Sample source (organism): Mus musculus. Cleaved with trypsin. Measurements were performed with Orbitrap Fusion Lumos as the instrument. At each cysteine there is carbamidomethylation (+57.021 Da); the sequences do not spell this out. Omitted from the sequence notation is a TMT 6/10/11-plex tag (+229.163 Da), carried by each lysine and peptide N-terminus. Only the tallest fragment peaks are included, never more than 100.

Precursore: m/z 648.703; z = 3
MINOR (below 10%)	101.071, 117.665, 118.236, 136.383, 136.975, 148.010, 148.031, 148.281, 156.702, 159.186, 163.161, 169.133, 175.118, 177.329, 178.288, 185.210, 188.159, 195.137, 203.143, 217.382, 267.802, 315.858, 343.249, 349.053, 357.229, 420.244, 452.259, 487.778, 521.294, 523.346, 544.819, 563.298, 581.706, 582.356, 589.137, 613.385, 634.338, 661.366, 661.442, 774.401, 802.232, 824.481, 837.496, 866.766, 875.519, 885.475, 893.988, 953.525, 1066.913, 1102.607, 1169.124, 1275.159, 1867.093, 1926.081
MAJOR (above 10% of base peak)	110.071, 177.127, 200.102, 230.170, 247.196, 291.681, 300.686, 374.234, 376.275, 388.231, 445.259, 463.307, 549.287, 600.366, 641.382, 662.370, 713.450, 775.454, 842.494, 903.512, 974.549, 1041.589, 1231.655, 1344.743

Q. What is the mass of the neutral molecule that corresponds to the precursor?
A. Multiplying (m/z − 1.00728) by 3 gives a neutral mass of 1943.087 Da.

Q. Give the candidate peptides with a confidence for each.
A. W(kyn)ELIQAQELHSK [good]

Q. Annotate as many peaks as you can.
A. Q immonium at 101.071, H immonium at 110.071, QA internal at 200.102, cleaved tag at 230.170, y3-18(2+) at 291.681, y3(2+) at 300.686, y4(2+) at 357.229, y1 at 376.275, b1 at 420.244, y2 at 463.307, y7(2+) at 521.294, b2 at 549.287, y3-18 at 582.356, y3 at 600.366, b3 at 662.370, y4 at 713.450, b4 at 775.454, y5-18 at 824.481, y5 at 842.494, a5 at 875.519, b5 at 903.512, y6-17 at 953.525, b6 at 974.549, y7 at 1041.589, b7 at 1102.607, b8 at 1231.655, b9 at 1344.743

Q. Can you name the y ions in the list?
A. y1, y2, y3, y4, y5 and y7.